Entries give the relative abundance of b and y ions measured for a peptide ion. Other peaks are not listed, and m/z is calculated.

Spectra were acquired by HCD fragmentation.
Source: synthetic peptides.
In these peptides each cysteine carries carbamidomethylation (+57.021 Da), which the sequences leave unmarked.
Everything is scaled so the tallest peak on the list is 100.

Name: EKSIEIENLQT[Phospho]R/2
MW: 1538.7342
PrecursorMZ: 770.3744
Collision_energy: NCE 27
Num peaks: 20
175.12 26 y1
258.14 37 b2
345.18 32 b3
356.13 10 y2
458.26 24 b4
484.19 11 y3
587.30 25 b5
597.28 15 y4
700.39 25 b6
705.85 23 y11^2
711.32 42 y5
829.43 14 b7
840.36 53 y6
943.47 8 b8
953.45 74 y7
1056.56 7 b9
1082.49 72 y8
1184.62 81 b10
1195.57 34 y9
1282.60 100 y10

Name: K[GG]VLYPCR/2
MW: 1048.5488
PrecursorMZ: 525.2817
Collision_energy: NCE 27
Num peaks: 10
175.12 4 y1
335.15 2 y2
342.21 21 b2
432.20 54 y3
455.30 20 b3
595.27 42 y4
618.36 19 b4
708.35 100 y5
807.42 13 y6
875.44 1 b6

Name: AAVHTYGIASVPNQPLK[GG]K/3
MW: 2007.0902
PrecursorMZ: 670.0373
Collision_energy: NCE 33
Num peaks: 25
143.08 1 b2
147.11 12 y1
242.15 2 b3
300.20 2 y4^2
379.21 15 b4
389.25 25 y2
407.22 4 b8^2
421.25 1 y6^2
442.73 5 b9^2
469.77 54 y7^2
480.26 20 b5
486.25 3 b10^2
502.33 6 y3
599.39 94 y4
643.32 16 b6
700.34 51 b7
727.45 8 y5
810.43 3 b16^2
813.43 49 b8
841.49 19 y6
884.46 31 b9
938.54 100 y7
971.49 25 b10
1037.61 2 y8
1070.56 6 b11

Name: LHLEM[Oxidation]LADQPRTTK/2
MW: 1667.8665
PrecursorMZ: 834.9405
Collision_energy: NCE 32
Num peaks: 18
147.11 9 y1
251.15 100 b2
364.23 40 b3
493.28 11 b4
602.36 21 y5
640.31 5 b5
709.87 5 y12^2
730.42 46 y6
753.40 5 b6
778.40 24 y13^2
845.45 13 y7
916.48 23 y8
939.46 10 b8
1029.57 14 y9
1067.52 4 b9
1176.60 8 y10
1305.65 16 y11
1418.73 17 y12

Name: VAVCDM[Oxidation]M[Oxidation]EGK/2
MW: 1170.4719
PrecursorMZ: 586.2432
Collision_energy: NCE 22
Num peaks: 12
171.11 33 b2
204.13 8 y2
270.18 17 b3
430.21 4 b4
451.66 12 y7^2
501.19 100 y8^2
536.71 21 y9^2
627.25 4 y5
742.27 12 y6
902.31 42 y7
1001.37 25 y8
1072.41 4 y9

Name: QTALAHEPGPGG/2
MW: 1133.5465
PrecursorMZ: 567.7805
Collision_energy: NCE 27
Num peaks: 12
230.11 100 y3
287.14 22 y4
301.15 8 b3
384.19 89 y5
417.71 5 y9^2
453.23 5 y10^2
513.23 13 y6
650.29 13 y7
721.33 41 y8
834.41 23 y9
905.45 62 y10
1006.50 15 y11

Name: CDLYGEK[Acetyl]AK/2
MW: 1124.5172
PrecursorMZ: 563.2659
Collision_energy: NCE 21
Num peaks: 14
147.11 9 y1
218.15 6 y2
276.06 61 b2
388.26 10 y3
389.15 74 b3
425.74 3 y7^2
517.30 5 y4
552.21 25 b4
574.32 100 y5
737.38 96 y6
850.47 55 y7
908.38 3 b7
965.49 8 y8
979.42 3 b8

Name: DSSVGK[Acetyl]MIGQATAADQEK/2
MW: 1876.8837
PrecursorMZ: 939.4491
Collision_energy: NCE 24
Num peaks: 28
147.11 5 y1
276.16 2 y2
290.10 2 b3
404.21 7 y3
446.19 2 b5
519.24 16 y4
590.28 13 y5
616.29 17 b6
661.32 14 y6
716.86 5 y13^2
745.37 13 y14^2
747.33 20 b7
762.36 21 y7
794.90 10 y15^2
833.40 23 y8
838.42 9 y16^2
860.42 19 b8
917.44 5 b9
961.46 11 y9
1018.48 100 y10
1045.50 3 b10
1116.54 9 b11
1131.56 44 y11
1217.58 3 b12
1262.60 46 y12
1359.66 2 b14
1432.71 10 y13
1489.73 24 y14